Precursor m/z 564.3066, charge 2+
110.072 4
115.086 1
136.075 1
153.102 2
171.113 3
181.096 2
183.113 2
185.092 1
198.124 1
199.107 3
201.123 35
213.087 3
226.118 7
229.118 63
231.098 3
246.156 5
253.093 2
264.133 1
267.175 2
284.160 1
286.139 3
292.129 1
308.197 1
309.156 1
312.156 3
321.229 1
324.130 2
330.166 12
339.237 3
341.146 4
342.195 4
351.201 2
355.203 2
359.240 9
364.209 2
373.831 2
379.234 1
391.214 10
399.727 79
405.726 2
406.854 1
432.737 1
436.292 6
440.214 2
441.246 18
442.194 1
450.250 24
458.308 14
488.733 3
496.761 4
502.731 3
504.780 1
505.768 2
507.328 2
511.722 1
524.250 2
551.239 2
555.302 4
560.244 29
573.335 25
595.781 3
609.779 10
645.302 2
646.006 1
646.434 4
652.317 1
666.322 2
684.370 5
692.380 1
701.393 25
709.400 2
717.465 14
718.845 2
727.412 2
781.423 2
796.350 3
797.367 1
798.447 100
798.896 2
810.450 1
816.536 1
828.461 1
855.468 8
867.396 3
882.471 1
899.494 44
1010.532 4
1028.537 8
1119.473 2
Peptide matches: {"VETPQDVLRA": "firm, 99%"}
Elemental formula: C48H82N14O17
Theoretical neutral mass: 1126.5982 Da
Mass error: +0.4 ppm
Share of listed intensity explained: 77%
Precursor neutral mass: 1126.599 Da
Order not fixed by the main ion series: R9-A10
Fragment annotation: 798.447: y(7), 399.727: y(7) 2+, 229.118: b(2), 899.494: y(8), 201.123: a(2), 573.335: y(5), 701.393: y(6), 450.250: y(8) 2+, 441.246: y(8)-H2O 2+, 458.308: y(4), 330.166: b(3), 391.214: y(7)-NH3 2+, 359.240: y(3), 1028.537: y(9), 226.118: internal PQ, 684.370: y(6)-NH3, 246.156: y(2), 555.302: precursor-H2O 2+, 341.146: internal PQD, 1010.532: y(9)-H2O, 342.195: y(6)-H2O 2+, 231.098: internal ET, 171.113: internal TP-CO, 213.087: internal ET-H2O, 199.107: internal TP, 312.156: b(3)-H2O, 505.768: y(9)-H2O 2+, 351.201: y(6) 2+, 181.096: internal TP-H2O, 781.423: y(7)-NH3, 440.214: internal PQDV, 709.400: internal PQDVLR, 442.194: internal TPQD, 198.124: internal PQ-CO

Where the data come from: Sample conditions: run type: standard. Note that fragmentation was by HCD. The peptides are synthetic standards.